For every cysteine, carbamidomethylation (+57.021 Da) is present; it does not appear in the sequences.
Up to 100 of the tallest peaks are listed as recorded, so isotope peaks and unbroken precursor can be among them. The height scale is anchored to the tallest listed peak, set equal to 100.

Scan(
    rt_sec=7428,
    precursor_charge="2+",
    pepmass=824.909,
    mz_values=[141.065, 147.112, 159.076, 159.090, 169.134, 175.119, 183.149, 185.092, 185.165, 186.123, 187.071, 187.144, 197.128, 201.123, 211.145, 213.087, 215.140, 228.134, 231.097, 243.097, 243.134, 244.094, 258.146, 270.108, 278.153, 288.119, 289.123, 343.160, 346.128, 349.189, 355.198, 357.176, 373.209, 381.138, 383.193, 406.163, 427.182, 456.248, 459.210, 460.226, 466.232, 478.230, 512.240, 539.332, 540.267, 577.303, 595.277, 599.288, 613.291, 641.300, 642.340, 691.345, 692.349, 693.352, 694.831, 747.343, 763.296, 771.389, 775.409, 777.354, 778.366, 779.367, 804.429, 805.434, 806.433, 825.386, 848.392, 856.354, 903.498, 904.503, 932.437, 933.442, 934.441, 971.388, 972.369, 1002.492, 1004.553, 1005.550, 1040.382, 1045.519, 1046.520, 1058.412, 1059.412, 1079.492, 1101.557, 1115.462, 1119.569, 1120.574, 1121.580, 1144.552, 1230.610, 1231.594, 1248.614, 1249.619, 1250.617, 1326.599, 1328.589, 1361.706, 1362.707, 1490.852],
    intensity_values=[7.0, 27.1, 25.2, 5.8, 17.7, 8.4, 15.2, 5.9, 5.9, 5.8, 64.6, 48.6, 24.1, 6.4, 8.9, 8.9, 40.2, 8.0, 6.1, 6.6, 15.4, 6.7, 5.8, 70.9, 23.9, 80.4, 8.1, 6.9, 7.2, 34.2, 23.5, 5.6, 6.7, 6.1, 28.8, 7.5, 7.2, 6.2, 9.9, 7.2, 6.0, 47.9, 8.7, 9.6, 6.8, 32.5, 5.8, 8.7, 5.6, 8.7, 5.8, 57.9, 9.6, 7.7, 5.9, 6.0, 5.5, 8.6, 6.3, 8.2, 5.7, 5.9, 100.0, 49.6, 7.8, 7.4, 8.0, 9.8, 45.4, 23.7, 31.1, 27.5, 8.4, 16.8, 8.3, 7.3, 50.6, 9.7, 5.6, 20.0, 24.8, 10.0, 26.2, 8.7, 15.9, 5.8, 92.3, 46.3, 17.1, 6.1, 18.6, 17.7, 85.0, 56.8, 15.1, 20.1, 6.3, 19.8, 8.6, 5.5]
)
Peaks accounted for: 147.112 y1, 159.076 a2, 187.071 b2, 187.144 internal-TL-CO, 197.128 internal-TL-H2O, 201.123 internal-TV, 213.087 internal-ET-H2O, 215.140 internal-TL, 228.134 internal-LN, 231.097 internal-ET, 243.134 internal-LE, 270.108 b3-H2O, 278.153 y2, 288.119 b3, 289.123 b3 iso1, 343.160 internal-NVE, 349.189 y3, 383.193 b4-H2O, 456.248 internal-LNVE, 459.210 internal-TLED, 460.226 y4-H2O, 478.230 y4, 512.240 b5-H2O, 577.303 y5, 691.345 y6, 692.349 y6 iso1, 693.352 y6 iso2, 804.429 y7, 805.434 y7 iso1, 806.433 y7 iso2, 903.498 y8, 904.503 y8 iso1, 1004.553 y9, 1005.550 y9 iso1, 1101.557 y10-H2O, 1119.569 y10, 1120.574 y10 iso1, 1121.580 y10 iso2, 1230.610 y11-H2O, 1231.594 y11-NH3, 1248.614 y11, 1249.619 y11 iso1, 1250.617 y11 iso2, 1361.706 y12, 1362.707 y12 iso1
Leading candidate: GETLEDTVLNVEAMK (very strong)
PTMs: none; Formula: C69H117N17O27S; Bond coverage: 13 of 14; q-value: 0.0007; Taxon: Bdellovibrio bacteriovorus; Order not fixed by the main ion series: G1-E2

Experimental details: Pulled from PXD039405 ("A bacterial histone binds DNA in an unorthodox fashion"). Recorded for this sample: organism: Bdellovibrio bacteriovorus; material: cells; extract: whole cell extract; method: Q Exactive, HCD, 120 min gradient. The peptides result from digestion with trypsin. The peptide ions were fragmented by HCD.